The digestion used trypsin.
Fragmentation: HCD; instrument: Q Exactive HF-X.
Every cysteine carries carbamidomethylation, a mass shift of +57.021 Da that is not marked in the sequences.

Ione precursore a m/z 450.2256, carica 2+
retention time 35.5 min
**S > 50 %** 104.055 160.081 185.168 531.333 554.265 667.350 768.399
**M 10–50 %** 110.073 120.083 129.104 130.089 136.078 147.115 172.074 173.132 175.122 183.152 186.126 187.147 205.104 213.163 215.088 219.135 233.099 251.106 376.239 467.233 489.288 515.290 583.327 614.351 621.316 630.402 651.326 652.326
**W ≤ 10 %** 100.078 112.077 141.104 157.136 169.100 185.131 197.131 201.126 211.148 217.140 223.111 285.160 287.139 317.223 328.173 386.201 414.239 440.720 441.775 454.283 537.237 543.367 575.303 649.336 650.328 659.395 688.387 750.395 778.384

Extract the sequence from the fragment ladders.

Precursor: m/z 450.2256; charge: 2+; neutral mass: 898.437 Da.

y ladder from the C-terminus, baseline water + proton = 19.018:
y1 175.122: +156.104 = R
y3 467.233: +292.111 = a gap, perhaps E + Y
y4 554.265: +87.032 = S
y5 667.350: +113.085 = L/I
y6 768.399: +101.049 = T
Final y -> MH+: 131.04 = M

From these steps alone: MTLS(292.111 Da)R. Any L could be I.

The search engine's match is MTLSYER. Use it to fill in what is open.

292.111: YE, 292.106 by calculation
The whole peptide comes to 898.422 Da, against 898.437 measured.

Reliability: 99%
Ion assignments:
175.122  y1
467.233  y3
554.265  y4
667.350  y5
768.399  y6
233.099  b2
287.139  y2-NH3
537.237  y4-NH3
649.336  y5-H2O
650.328  y5-NH3
750.395  y6-H2O
215.088  b2-H2O
328.173  b3-H2O
205.104  a2
173.132  internal-LS-CO
201.126  internal-LS
223.111  internal-SY-CO
251.106  internal-SY
104.055  immonium M
136.078  immonium Y